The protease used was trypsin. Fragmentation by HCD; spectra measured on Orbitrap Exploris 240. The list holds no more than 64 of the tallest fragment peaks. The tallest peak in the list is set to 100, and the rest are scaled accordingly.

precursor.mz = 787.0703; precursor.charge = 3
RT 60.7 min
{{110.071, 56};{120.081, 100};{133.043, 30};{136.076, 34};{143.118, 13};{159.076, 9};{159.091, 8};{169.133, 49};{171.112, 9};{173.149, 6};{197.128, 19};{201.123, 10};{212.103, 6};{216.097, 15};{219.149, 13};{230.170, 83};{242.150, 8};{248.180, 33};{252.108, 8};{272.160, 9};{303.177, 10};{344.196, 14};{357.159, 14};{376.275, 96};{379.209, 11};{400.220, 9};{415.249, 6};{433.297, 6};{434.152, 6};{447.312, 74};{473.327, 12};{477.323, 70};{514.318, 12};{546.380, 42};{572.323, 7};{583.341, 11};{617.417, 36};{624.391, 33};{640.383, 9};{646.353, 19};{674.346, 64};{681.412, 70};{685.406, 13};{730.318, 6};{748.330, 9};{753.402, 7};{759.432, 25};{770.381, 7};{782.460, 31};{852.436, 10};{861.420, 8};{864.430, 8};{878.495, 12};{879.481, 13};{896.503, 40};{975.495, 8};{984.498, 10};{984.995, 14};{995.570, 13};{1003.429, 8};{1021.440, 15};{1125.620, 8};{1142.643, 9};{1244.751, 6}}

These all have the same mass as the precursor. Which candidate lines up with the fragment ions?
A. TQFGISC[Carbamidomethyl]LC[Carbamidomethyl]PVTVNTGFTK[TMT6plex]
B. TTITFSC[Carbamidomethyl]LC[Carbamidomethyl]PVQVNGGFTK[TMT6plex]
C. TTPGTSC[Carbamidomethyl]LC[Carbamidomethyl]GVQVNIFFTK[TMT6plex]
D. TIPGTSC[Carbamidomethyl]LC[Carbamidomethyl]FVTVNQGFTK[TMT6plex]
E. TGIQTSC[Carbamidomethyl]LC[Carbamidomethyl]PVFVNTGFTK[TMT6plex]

E
Matching b and y ions: 7 for A, 4 for B, 3 for C, 4 for D and 14 for E.

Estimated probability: 99%
Fragment assignments: imm F 120.08, y1 376.28, intact tag 230.17, y4 681.41, y2 477.32, y6 896.50, y3 624.39, y5 782.46, imm C(cam) 133.04, b9 1021.44, internal-C[Carbamidomethyl]PV 357.16, internal-PVF 344.20, y6-NH3 879.48, y7 995.57, y6-H2O 878.50, b3 272.16, b4 400.22, b2 159.08, y8 1142.64, b7 748.33, b8 861.42, b9-H2O 1003.43, y8-NH3 1125.62, b7-H2O 730.32, internal-C[Carbamidomethyl]LC[Carbamidomethyl] 434.15